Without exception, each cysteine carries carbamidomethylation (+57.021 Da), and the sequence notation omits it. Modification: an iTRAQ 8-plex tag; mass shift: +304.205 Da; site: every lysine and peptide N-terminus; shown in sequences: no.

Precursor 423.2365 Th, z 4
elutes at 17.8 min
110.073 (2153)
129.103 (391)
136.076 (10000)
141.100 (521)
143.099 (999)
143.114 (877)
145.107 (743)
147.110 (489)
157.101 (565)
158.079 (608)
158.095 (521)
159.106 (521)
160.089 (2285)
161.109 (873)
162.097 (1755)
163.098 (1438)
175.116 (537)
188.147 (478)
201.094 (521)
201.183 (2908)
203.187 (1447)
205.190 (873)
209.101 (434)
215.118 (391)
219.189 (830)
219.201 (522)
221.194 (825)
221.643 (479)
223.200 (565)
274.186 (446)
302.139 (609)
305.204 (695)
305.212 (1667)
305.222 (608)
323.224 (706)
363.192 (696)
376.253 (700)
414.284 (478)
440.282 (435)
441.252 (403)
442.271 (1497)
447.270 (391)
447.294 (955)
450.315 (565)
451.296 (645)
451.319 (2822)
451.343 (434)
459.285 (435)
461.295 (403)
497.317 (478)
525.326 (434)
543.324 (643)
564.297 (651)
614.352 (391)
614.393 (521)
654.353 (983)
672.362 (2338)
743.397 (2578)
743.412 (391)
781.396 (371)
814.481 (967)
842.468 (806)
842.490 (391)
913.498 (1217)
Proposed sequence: HTEAVAYYK, probability 90%
Mods: only the fixed ones
Molecular formula: C64[13C]14H120N18[15N]2O21
Monoisotopic mass: 1688.9347 Da
Error: -10.5 ppm
Matched intensity: 45%
Backbone bonds with an ion: 8 of 8
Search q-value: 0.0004
Protein match: Small glutamine-rich tetratricopeptide repeat-containing protein alpha (SGTA, M3WN94)
Protein positions: 196-204
Protein's organism: Felis catus
Stretches of unproven order: none
Annotation: 451.319 y1+ | 614.393 y2+ | 442.271 b1+ | 221.643 b1++ | 543.324 b2+ | 672.362 b3+ | 743.397 b4+ | 842.468 b5+ | 913.498 b6+ | 654.353 b3-H2O+ | 363.192 b4-H2O++ | 414.284 a1+ | 110.073 H immonium | 136.076 Y immonium | 305.212 tag ion

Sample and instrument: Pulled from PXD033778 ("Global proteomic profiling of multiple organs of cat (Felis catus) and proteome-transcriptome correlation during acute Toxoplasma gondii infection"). The sample under study is from Felis catus. Recorded for this sample: time: 7 days post-infection. The peptides result from digestion with trypsin. Analysis was carried out on TripleTOF 5600.